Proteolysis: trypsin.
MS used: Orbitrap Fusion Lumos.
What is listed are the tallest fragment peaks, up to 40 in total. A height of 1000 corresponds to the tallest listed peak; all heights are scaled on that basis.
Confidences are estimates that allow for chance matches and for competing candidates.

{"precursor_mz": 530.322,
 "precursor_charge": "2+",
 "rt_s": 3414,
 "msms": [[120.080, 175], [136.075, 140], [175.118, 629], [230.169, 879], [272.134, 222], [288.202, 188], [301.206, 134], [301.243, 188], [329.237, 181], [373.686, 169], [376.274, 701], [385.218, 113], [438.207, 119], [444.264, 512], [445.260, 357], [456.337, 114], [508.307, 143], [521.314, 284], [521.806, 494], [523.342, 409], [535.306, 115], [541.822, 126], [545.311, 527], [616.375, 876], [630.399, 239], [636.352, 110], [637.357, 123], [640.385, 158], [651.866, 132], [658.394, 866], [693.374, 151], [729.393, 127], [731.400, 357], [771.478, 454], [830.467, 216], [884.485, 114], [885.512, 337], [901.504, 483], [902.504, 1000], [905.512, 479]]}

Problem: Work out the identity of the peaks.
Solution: y1 at 175.12; cleaved tag at 230.17; y2-NH3 at 272.13; a1 at 301.24; b1 at 329.24; y3-NH3 at 385.22; b2 at 444.26; parent-H2O^2+ at 521.31; parent-NH3^2+ at 521.81; b3 at 545.31; y5 at 616.38; a4 at 630.40; b4-H2O at 640.39; b4 at 658.39; y6 at 731.40; b5 at 771.48; b6 at 885.51

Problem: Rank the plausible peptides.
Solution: (+229.16)-VDTILNR
Confidence in the match: almost certain, 99%

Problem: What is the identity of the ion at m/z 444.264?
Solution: The peak at m/z 444.264 is b2: the first 2 residues (VD), charge 1+.

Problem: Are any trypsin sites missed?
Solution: The peptide contains none.